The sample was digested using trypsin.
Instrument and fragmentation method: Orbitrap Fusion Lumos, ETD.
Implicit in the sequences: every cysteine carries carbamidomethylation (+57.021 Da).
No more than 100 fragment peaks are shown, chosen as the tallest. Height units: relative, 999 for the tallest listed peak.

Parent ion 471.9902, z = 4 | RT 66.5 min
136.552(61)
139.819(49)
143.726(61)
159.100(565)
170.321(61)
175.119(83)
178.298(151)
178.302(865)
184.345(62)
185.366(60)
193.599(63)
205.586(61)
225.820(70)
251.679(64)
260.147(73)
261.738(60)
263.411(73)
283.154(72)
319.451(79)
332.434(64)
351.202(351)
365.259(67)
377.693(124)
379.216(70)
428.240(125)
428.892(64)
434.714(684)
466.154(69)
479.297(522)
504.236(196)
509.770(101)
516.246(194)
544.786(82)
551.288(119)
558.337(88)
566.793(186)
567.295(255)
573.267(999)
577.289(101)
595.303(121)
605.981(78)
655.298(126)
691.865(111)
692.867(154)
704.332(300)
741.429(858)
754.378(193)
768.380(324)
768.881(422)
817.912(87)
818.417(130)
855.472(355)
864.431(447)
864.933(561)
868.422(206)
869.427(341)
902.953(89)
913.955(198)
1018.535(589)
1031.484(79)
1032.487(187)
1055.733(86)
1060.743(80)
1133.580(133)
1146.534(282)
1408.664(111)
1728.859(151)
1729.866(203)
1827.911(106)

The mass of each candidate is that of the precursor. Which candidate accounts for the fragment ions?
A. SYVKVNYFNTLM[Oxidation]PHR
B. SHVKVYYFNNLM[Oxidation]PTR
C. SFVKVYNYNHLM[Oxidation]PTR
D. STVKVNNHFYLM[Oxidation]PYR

Answer C: SFVKVYNYNHLM[Oxidation]PTR.

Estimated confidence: 0.99
Peaks accounted for:
159.100: z1
175.119: y1
260.147: z2
351.202: c3
377.693: z6(2+)
428.240: c7(2+)
434.714: z7(2+)
479.297: c4
504.236: z4
509.770: c8(2+)
516.246: z8(2+)
566.793: c9(2+)
567.295: c9(2+) iso1
573.267: z9(2+)
691.865: c11(2+)
704.332: z11(2+)
741.429: c6
754.378: z6
768.380: z12(2+)
768.881: z12(2+) iso1
817.912: z13(2+)
818.417: z13(2+) iso1
855.472: c7
864.431: c14(2+)
864.933: c14(2+) iso1
868.422: z7
869.427: z7+H
1018.535: c8
1031.484: z8
1032.487: z8+H
1146.534: z9+H
1408.664: z11+H